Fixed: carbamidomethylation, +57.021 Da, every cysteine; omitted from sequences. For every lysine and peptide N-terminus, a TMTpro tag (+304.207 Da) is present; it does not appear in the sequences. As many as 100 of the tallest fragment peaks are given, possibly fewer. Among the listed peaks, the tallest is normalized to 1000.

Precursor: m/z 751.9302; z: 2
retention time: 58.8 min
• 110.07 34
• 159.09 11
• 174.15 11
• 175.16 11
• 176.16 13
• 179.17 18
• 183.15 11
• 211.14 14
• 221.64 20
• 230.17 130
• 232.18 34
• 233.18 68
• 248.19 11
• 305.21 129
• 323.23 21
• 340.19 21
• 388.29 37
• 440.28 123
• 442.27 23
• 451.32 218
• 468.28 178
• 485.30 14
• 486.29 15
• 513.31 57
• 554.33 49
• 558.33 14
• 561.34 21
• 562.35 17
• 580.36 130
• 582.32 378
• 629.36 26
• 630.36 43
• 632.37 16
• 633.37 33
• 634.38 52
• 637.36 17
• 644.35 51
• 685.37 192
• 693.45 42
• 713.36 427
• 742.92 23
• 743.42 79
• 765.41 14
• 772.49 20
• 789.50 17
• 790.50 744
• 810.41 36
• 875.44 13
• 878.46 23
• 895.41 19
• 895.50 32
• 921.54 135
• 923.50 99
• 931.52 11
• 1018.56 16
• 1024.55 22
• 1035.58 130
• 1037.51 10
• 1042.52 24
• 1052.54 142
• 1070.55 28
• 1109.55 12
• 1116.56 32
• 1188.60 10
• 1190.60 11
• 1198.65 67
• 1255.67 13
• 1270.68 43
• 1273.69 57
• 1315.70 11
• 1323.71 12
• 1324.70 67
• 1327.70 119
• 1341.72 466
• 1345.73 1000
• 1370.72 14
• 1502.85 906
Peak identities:
ion	m/z
y1 +K	451.32
y2 +E	580.36
y3 +L	693.45
y4 +P	790.50
y5 +M	921.54
y6 +N	1035.58
b1 +Y	468.28
b2 +N	582.32
b3 +M	713.36
b4 +P	810.41
b5 +L	923.50
b6 +E	1052.54
y2-H2O	562.35
y4-H2O	772.49
y6-NH3	1018.56
a1	440.28
a2	554.33
a3	685.37
a5	895.50
a6	1024.55
precursor-H2O 2+	742.92
precursor-NH3 2+	743.42
precursor	1502.85
PL-CO internal	183.15
PL internal	211.14
PLE internal	340.19
intact tag	305.21
Rank 1: YNMPLEK
Confidence: confident
Lower-ranked matches: n/a
Mods: only the fixed ones
Theoretical neutral mass: 1501.8460 Da
Precursor mass error: -0.1 ppm
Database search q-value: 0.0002
Protein match: Murinoglobulin-1 (Mug1, Q03626)
Taxon: Rattus norvegicus
Neutral mass: 1501.846 Da

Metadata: The analysed material came from Rattus norvegicus. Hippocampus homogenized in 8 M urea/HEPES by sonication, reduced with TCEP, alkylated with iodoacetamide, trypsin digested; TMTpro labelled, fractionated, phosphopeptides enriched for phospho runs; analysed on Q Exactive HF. The protein sample was treated with trypsin for digestion. The instrument used was Q Exactive HF.